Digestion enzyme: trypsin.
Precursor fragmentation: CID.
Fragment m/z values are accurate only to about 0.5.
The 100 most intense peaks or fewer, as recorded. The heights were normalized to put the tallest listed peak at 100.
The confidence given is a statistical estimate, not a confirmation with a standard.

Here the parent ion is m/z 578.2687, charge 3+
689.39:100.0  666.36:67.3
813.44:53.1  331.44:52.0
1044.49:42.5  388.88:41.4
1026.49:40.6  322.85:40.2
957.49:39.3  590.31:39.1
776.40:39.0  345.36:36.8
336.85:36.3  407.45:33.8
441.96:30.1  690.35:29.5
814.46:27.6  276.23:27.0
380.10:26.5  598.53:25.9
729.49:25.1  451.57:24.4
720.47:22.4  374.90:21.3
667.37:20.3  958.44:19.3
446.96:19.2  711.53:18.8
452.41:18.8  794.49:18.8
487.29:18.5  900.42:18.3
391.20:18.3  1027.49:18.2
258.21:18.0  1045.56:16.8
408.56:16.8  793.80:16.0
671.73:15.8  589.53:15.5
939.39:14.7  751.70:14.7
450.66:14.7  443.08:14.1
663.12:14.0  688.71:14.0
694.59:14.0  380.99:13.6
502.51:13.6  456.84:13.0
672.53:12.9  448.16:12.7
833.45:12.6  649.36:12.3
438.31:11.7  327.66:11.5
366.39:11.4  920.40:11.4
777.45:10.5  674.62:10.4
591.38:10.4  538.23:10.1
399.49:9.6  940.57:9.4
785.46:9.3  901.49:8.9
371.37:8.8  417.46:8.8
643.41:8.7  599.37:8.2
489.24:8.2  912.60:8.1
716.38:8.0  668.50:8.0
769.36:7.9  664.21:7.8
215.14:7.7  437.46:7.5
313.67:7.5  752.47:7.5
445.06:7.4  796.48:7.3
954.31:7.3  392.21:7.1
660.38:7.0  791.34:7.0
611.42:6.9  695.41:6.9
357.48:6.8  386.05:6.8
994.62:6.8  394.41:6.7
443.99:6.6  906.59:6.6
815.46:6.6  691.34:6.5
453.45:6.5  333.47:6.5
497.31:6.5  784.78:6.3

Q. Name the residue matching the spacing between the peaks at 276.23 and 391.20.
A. Gap of 114.97 observed, consistent with residue mass 115.03 for aspartate (D).

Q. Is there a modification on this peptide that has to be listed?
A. No.

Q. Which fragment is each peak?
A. y2 276.23; y3 391.20; y4 538.23; y5 666.36; y6 813.44; y6++ 407.45; y7 900.42; y7++ 450.66; y8 957.49; y9 1044.49; b5 590.31; b6 689.39; b6++ 345.36; b7 776.40; b7++ 388.88; b8 833.45; b8++ 417.46; b9 920.40; b11++ 598.53; b13++ 729.49; b14++ 793.80; y2-H2O 258.21; y5-NH3 649.36; y6-NH3 796.48; b13-H2O++ 720.47; b5 isotope 591.38; y5 isotope 667.37; b6 isotope 690.35; b7 isotope 777.45; y6 isotope 814.46; y7 isotope 901.49; y8 isotope 958.44; y9 isotope 1045.56

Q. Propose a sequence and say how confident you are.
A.
  GRFDNVSGSFQFDEK (high, 99%)

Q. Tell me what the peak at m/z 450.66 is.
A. Peak at m/z 450.66, assigned y7++: the last 7 residues (SFQFDEK), charge 2+.

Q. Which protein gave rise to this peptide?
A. Putative exported protein (Bd3088, Q6MIR2, Bdellovibrio bacteriovorus), residues 46 to 60.

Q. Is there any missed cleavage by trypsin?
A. 1 found, after R2.

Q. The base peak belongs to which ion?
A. m/z 689.39 is assigned as b6, that is, the first 6 residues (GRFDNV), charge 1+.